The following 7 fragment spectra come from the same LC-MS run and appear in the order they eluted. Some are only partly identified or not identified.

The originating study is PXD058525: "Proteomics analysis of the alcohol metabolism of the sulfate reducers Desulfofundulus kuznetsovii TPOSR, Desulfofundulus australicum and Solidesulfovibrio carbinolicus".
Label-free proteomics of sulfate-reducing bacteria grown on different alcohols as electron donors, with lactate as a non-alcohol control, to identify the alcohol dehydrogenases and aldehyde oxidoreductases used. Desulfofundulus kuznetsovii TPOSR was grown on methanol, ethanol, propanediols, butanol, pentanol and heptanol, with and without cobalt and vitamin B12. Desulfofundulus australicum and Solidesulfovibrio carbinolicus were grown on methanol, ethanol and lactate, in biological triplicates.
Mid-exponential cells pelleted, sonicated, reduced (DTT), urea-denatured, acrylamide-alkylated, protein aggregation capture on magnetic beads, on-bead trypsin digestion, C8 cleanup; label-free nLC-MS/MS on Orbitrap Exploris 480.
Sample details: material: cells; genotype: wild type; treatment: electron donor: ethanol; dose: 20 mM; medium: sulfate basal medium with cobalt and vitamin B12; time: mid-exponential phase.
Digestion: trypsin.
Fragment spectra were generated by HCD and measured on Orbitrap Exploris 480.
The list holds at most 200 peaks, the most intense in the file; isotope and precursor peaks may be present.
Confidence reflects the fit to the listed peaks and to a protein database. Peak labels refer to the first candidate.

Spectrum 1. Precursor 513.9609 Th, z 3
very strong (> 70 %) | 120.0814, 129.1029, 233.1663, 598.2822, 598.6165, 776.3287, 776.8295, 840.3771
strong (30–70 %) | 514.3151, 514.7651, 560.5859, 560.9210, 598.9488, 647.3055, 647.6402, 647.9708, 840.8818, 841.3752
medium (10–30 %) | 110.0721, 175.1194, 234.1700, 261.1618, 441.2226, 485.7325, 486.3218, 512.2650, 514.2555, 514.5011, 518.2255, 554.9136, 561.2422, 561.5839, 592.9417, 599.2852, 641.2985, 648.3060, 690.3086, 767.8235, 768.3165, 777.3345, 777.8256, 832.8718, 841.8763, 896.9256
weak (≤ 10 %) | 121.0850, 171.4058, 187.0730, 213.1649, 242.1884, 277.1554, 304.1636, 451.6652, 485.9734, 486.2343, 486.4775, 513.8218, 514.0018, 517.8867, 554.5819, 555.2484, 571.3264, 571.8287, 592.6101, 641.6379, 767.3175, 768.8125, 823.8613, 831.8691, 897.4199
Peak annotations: nothing assigned
Match: no reliable match

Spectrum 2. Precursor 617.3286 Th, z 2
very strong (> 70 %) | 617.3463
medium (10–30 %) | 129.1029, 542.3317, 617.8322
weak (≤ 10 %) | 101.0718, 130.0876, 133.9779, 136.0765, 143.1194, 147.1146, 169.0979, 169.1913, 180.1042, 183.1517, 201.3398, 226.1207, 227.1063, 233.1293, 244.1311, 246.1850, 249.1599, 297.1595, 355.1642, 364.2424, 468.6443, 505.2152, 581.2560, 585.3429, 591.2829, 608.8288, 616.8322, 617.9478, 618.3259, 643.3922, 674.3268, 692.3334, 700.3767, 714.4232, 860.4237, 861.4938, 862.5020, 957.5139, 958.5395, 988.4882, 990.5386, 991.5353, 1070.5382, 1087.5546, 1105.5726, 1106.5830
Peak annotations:
- 101.07: Q immonium
- 129.10: y1-18
- 130.09: y1-17
- 147.11: y1
- 169.10: PA internal
- 226.12: b2-18
- 227.11: b2-17
- 244.13: b2
- 246.19: y2
- 297.16: PAQ internal
- 355.16: b3-18
- 542.33: y5
- 591.28: b5
- 608.83: precursor-17^2
- 643.39: y6
- 674.33: b6-18
- 692.33: b6
- 714.42: y7
- 860.42: b8
- 861.49: y8
- 862.50: y8+i
- 988.49: b9
- 990.54: y9
- 991.54: y9+i
- 1070.54: b10-17
- 1087.55: b10
- 1105.57: y10
- 1106.58: y10+i
Match: KDEFATPAQVK, high

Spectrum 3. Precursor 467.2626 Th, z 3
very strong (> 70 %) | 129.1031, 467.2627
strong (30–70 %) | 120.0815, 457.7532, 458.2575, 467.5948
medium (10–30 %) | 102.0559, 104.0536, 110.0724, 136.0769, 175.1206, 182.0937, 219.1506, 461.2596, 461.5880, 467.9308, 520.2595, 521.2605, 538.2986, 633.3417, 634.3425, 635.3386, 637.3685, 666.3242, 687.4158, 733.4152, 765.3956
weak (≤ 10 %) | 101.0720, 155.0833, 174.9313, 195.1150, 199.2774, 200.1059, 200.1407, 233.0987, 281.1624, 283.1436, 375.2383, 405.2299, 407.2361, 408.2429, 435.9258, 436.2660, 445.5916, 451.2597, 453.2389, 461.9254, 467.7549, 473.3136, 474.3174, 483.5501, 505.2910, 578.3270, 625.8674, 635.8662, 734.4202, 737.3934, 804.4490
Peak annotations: nothing assigned
Match: unassigned

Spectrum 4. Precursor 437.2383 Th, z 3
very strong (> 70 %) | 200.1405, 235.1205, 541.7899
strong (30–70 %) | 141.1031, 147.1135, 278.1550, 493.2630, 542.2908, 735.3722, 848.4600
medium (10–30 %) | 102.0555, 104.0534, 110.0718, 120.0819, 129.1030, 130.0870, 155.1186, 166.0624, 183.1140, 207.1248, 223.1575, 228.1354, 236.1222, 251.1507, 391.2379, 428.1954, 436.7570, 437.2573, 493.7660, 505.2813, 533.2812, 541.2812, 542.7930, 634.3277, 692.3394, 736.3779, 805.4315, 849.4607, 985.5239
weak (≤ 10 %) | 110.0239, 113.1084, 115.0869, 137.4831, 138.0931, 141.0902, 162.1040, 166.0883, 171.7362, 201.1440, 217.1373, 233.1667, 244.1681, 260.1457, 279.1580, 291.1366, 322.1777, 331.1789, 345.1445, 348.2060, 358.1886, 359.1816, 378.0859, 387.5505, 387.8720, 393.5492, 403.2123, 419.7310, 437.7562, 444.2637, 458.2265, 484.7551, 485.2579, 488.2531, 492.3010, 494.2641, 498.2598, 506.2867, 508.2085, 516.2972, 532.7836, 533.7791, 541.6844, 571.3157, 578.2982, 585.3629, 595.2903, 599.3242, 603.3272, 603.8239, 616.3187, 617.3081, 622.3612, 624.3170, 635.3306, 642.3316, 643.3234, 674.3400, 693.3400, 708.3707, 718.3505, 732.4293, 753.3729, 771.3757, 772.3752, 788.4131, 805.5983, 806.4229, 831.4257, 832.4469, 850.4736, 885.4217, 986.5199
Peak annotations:
- 102.06: E immonium
- 104.05: M immonium
- 110.07: H immonium
- 129.10: y1-18
- 130.09: y1-17
- 147.11: y1
- 200.14: a2
- 201.14: a2+i
- 207.12: PH-28 internal
- 223.16: HI-28 internal
- 228.14: b2
- 235.12: PH internal
- 236.12: PH internal+i
- 251.15: HI internal
- 260.15: y2-18
- 278.16: y2
- 279.16: y2+i
- 345.14: TEN internal
- 348.21: LPH internal
- 359.18: y6-18^2
- 391.24: y3
- 403.21: b7^2
- 458.23: ITEN internal
- 484.76: y8-17^2
- 485.26: y8-17^2+i
- 488.25: y4-17
- 493.26: y8^2
- 493.77: y8^2+i
- 494.26: y8^2+2i
- 505.28: y4
- 506.29: y4+i
- 532.78: y9-18^2
- 533.28: y9-17^2
- 533.78: y9-17^2+i
- 541.79: y9^2
- 542.29: y9^2+i
- 542.79: y9^2+2i
- 578.30: PHITE internal
- 616.32: y5-18
- 617.31: y5-17
- 634.33: y5
- 635.33: y5+i
- 692.34: PHITEN internal
- 693.34: PHITEN internal+i
- 718.35: y6-17
- 735.37: y6
- 736.38: y6+i
- 805.43: b7
- 831.43: y7-17
- 848.46: y7
- 849.46: y7+i
- 985.52: y8
- 986.52: y8+i
Match: NLPHITENLMK, high

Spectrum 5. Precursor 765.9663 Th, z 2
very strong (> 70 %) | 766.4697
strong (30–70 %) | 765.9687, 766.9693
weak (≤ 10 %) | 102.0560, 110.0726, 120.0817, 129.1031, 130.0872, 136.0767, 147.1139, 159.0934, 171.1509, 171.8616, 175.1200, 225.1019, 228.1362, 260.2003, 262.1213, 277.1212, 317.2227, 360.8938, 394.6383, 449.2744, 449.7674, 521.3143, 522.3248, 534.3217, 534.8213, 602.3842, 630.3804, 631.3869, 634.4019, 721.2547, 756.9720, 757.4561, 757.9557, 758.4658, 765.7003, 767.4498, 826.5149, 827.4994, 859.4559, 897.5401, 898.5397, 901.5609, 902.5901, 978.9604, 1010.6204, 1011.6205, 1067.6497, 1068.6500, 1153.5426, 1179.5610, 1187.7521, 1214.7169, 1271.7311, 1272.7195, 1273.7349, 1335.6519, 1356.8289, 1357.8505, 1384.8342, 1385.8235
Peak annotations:
- 120.08: F immonium
- 129.10: y1-18
- 130.09: y1-17
- 147.11: y1
- 260.20: y2
- 262.12: FN internal
- 317.22: y3
- 449.27: b8^2
- 521.31: y5
- 534.32: b10^2
- 534.82: b10^2+i
- 602.38: a5
- 630.38: b5
- 631.39: b5+i
- 634.40: y6
- 756.97: precursor-18^2
- 757.46: precursor-17^2
- 757.96: precursor-17^2+i
- 765.97: precursor^2
- 766.47: precursor^2+i
- 766.97: precursor^2+2i
- 897.54: b8
- 898.54: b8+i
- 901.56: y9
- 1010.62: b9
- 1011.62: b9+i
- 1067.65: b10
- 1068.65: b10+i
- 1214.72: b11
- 1271.73: b12
- 1356.83: a13
- 1384.83: b13
Match: RIFNVPVALGFGIK, high

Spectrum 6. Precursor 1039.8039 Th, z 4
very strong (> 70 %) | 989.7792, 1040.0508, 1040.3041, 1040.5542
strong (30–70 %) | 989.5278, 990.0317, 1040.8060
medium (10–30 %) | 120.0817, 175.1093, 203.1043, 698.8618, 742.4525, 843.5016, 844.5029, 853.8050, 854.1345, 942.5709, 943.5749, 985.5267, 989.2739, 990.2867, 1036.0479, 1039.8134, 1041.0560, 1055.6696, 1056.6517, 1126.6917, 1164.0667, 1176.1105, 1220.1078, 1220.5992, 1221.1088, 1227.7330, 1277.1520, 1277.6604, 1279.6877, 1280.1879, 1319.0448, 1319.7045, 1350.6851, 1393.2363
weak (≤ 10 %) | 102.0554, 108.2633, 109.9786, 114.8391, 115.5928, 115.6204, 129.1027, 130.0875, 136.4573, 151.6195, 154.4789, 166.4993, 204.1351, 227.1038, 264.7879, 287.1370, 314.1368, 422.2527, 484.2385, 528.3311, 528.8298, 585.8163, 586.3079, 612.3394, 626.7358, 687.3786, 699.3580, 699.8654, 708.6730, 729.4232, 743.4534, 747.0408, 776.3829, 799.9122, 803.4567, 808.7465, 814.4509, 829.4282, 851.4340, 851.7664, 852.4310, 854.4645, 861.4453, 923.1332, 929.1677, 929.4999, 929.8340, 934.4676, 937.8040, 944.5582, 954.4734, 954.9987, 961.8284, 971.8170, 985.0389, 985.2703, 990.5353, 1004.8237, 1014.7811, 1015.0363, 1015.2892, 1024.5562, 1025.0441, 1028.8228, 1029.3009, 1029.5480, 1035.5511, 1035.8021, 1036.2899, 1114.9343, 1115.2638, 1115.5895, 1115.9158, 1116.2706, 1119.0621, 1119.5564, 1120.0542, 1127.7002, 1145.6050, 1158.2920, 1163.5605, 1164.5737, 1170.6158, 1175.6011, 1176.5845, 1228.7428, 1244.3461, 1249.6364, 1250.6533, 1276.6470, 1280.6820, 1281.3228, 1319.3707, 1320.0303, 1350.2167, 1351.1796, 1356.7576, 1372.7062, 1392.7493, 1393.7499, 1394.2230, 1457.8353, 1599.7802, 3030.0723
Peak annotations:
- 102.06: E immonium
- 120.08: F immonium
- 129.10: y1-18
- 130.09: y1-17
- 175.11: a2
- 203.10: b2
- 204.14: y2
- 422.25: y8^2
- 528.33: y10^2
- 528.83: y10^2+i
- 612.34: PEGSIK internal
- 729.42: y14^2
- 742.45: y7
- 743.45: y7+i
- 799.91: b15^2
- 814.45: b8
- 843.50: y8
- 844.50: y8+i
- 851.43: b24^3
- 851.77: b24^3+i
- 934.47: b18^2
- 942.57: y9
- 943.57: y9+i
- 989.27: y37^4
- 989.53: y37^4+i
- 989.78: y37^4+2i
- 990.03: y37^4+3i
- 1035.55: precursor-17^4
- 1035.80: precursor-17^4+i
- 1036.05: precursor-17^4+2i
- 1036.29: precursor-17^4+3i
- 1055.67: y10
- 1114.93: y31^3
- 1115.26: y31^3+i
- 1115.59: y31^3+2i
- 1115.92: y31^3+3i
- 1126.69: y11
- 1127.70: y11+i
- 1163.56: b22^2
- 1164.07: b22^2+i
- 1164.57: b22^2+2i
- 1220.11: b23^2
- 1220.60: b23^2+i
- 1221.11: b23^2+2i
- 1227.73: y12
- 1228.74: y12+i
- 1276.65: b24^2
- 1277.15: b24^2+i
- 1277.66: b24^2+2i
- 1279.69: y24^2
- 1280.19: y24^2+i
- 1280.68: y24^2+2i
- 1356.76: y13
- 1372.71: b13
- 1392.75: y26^2
- 1457.84: y14
Match: TTPEGSIKPFEGKPEPGDLESELLFTETALVTPKEALGK, fairly high

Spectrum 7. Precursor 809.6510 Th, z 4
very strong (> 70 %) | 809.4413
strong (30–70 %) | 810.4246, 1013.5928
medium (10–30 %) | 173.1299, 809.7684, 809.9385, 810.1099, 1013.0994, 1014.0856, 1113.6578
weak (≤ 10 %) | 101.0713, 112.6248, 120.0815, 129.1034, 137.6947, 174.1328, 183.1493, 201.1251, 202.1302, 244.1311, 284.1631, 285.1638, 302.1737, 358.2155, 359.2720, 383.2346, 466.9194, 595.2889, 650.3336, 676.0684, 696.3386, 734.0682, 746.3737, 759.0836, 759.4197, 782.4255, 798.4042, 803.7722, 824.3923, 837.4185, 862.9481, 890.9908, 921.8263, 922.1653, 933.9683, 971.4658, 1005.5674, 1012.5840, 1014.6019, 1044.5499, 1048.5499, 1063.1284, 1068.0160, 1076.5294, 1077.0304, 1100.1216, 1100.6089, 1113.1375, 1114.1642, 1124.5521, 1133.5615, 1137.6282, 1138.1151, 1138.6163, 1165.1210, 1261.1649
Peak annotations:
- 101.07: a1
- 120.08: F immonium
- 595.29: y5
- 696.34: y6
- 824.39: y7
- 971.47: y8
- 1068.02: b19-17^2
- 1076.53: b19^2
- 1077.03: b19^2+i
- 1124.55: y10-17
Match: QLTAAQDKYRDIFENATEGIFQTTFDGR, low